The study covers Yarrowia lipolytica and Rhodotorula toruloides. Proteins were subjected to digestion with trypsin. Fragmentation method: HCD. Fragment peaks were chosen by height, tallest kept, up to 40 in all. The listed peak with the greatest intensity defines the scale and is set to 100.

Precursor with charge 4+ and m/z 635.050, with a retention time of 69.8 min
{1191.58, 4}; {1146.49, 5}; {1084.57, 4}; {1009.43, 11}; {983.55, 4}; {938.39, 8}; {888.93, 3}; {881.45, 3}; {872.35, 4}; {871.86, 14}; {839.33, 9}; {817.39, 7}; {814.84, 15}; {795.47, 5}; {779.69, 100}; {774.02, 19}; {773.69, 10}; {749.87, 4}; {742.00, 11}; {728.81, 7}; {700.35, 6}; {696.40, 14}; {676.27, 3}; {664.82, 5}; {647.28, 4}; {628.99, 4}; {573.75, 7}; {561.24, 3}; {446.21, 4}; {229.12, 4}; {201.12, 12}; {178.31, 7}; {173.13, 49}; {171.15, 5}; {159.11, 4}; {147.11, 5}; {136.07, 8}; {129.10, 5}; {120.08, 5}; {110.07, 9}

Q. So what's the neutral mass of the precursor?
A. Multiplying (m/z − 1.00728) by 4 gives a neutral mass of 2536.171 Da.

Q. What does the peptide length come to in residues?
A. Its length is 21 residues.

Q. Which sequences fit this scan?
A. SLLRPEVNGDYFHAVYDDC[Nethylmaleimide]AK
Match confidence: secure
Other candidates: none

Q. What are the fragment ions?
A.
ion	m/z
y19+++	779.69
a2+	173.13
b19+++	774.02
y13++	814.84
y14++	871.86
b6+	696.40
b2+	201.12
y8+	1009.43
y18+++	742.00
imm H	110.07
y6+	839.33
y7+	938.39
imm Y	136.07
y9++	573.75
y20+++	817.39
y11++	728.81
b7+	795.47
imm F	120.08
y1+	147.11
y9+	1146.49
y1-H2O+	129.10
y10++	647.28
int EV	229.12
y3+	446.21
y4+	561.24
y5+	676.27

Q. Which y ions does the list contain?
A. y1, y3, y4, y5, y6, y7, y8, y9, y10, y11, y13, y14, y18, y19 and y20.

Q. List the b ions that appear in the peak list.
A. b2, b6, b7 and b19.

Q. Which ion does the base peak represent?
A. The peak at m/z 779.69 is assigned to y19+++, which represents the last 19 residues (LRPEVNGDYFHAVYDDCAK), charge 3+.

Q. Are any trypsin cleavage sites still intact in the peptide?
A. Count: 0.